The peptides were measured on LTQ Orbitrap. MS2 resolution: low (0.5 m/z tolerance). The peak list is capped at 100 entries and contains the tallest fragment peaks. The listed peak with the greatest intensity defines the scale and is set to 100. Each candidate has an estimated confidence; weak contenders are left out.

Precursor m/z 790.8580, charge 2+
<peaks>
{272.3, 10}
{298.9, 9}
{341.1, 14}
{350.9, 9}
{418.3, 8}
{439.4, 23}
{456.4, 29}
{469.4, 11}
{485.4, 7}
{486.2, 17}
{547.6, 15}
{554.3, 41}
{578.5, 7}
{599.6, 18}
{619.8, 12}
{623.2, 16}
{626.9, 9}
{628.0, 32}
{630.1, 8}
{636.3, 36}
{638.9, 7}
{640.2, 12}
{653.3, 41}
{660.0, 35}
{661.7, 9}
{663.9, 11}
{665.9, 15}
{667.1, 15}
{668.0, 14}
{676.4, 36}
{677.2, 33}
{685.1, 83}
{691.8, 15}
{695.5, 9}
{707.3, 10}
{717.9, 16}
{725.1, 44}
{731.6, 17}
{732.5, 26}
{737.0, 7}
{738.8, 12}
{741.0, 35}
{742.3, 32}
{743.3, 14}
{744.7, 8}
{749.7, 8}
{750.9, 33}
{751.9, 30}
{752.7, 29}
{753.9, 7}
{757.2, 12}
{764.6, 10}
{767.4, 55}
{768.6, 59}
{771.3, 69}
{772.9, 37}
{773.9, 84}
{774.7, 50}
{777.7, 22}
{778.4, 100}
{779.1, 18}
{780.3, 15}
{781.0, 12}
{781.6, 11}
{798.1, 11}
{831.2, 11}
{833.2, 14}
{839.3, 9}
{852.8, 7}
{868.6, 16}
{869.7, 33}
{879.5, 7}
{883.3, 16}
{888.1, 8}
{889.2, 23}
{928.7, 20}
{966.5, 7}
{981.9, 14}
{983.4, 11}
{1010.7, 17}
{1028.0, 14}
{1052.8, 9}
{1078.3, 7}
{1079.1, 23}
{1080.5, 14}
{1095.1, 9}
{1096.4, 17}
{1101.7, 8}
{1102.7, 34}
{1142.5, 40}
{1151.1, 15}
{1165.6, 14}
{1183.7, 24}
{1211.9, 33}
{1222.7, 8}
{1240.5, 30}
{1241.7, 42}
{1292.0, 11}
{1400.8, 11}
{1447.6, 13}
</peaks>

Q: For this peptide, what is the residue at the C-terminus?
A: R = arginine.

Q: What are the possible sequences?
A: IVQGSNNTNVDS[Phospho]PR
Certainty: 99%

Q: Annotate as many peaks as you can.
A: [(272.3, "y2"), (341.1, "b3 or y3-H3PO4"), (439.4, "y3"), (485.4, "b5"), (554.3, "y4"), (599.6, "b6"), (653.3, "y5"), (685.1, "y12 2+"), (695.5, "b7-H2O"), (742.3, "prec-H3PO4 2+"), (767.4, "y6"), (868.6, "y7"), (1096.4, "y9"), (1142.5, "b11 or y11-H3PO4"), (1183.7, "y10"), (1222.7, "y11-H2O"), (1240.5, "y11")]

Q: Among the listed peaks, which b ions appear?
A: b5 and b6.

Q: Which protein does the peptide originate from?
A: Protein SUPPRESSOR OF PHYA-105 1 (SPA1, Q9SYX2), residues 86 to 99.

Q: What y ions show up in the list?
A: y2, y3, y4, y5, y6, y7, y9, y10, y11 and y12.

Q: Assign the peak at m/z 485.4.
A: The peak at m/z 485.4 is the ion b5, which here means the first 5 residues (IVQGS), charge 1+.